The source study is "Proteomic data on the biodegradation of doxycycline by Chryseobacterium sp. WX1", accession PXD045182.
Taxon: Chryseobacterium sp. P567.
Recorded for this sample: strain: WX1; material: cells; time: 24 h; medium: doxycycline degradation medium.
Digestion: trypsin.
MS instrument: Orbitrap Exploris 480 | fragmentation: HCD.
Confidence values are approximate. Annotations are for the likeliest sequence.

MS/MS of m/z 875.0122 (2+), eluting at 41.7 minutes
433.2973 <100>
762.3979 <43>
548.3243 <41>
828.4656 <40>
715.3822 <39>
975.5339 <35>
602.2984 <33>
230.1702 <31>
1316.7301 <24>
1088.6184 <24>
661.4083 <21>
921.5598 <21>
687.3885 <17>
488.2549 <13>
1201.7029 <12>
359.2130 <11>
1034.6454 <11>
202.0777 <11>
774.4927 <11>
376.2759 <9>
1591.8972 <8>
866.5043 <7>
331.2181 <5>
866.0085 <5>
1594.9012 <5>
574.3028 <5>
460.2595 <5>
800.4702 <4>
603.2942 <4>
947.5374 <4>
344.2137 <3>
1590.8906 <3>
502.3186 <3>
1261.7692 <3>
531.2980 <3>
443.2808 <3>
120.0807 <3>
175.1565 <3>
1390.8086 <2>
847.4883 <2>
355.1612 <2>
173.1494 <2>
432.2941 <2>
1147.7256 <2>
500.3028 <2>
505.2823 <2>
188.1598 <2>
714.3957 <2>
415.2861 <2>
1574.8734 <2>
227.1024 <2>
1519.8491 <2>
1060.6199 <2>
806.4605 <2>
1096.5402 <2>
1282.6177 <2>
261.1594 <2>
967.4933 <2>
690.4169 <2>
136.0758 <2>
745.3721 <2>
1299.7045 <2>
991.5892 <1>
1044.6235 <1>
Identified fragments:
- 376.2759: y(1) +K(+229.16)
- 433.2973: y(2) +G
- 548.3243: y(3) +N(+0.98)
- 661.4083: y(4) +L
- 774.4927: y(5) +I
- 921.5598: y(6) +F
- 1034.6454: y(7) +I
- 1147.7256: y(8) +I
- 1261.7692: y(9) +N
- 1390.8086: y(10) +E
- 359.2130: b(1) +(+229.16)-E
- 488.2549: b(2) +E
- 602.2984: b(3) +N
- 715.3822: b(4) +I
- 828.4656: b(5) +I
- 975.5339: b(6) +F
- 1088.6184: b(7) +I
- 1201.7029: b(8) +L
- 1316.7301: b(9) +N(+0.98)
- 415.2861: y(2)-H2O
- 531.2980: y(3)-NH3
- 1299.7045: b(9)-NH3
- 331.2181: a(1)
- 460.2595: a(2)
- 574.3028: a(3)
- 687.3885: a(4)
- 800.4702: a(5)
- 947.5374: a(6)
- 1060.6199: a(7)
- 866.0085: prec-H2O²⁺
- 866.5043: prec-NH3²⁺
- 261.1594: IF internal
- 120.0807: imm. F
- 230.1702: intact tag
Possible identities:
* (+229.16)-EENIIFILN(+0.98)GK(+229.16): 99%
Share of listed intensity explained: 82% | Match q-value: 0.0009 | Observed mass: 1748.010 Da | Residues whose order the peaks leave open: none